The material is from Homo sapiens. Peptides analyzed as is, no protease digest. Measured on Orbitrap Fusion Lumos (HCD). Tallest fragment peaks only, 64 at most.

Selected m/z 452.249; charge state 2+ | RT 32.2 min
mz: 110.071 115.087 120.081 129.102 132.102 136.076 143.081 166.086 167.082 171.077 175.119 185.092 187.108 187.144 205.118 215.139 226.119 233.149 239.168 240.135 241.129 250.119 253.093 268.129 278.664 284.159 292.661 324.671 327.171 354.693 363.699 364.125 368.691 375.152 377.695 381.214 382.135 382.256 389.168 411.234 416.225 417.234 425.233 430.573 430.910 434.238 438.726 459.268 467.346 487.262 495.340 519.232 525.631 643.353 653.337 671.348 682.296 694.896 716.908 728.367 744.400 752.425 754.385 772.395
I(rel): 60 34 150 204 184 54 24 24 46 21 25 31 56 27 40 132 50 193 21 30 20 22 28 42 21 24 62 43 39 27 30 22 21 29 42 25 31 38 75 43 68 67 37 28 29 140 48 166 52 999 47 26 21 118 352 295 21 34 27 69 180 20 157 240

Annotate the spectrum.
| m/z | ion |
|---|---|
| 132.102 | y1+ +L |
| 233.149 | y2+ +T |
| 417.234 | y4+ +PS |
| 416.225 | b4+ |
| 487.262 | b5+ +A |
| 292.661 | b6++ +P |
| 671.348 | b7+ +S |
| 772.395 | b8+ +T |
| 215.139 | y2-H2O+ |
| 241.129 | b2-NH3+ |
| 653.337 | b7-H2O+ |
| 754.385 | b8-H2O+ |
| 377.695 | b8-H2O++ |
| 459.268 | a5+ |
| 643.353 | a7+ |
| 744.400 | a8+ |
| 115.087 | int AA-CO |
| 143.081 | int AA |
| 167.082 | int PS-H2O |
| 185.092 | int PS |
| 240.135 | int AAP |

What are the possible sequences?
TRSAAPSTL
Estimated probability: 99%

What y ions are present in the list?
y1, y2 and y4.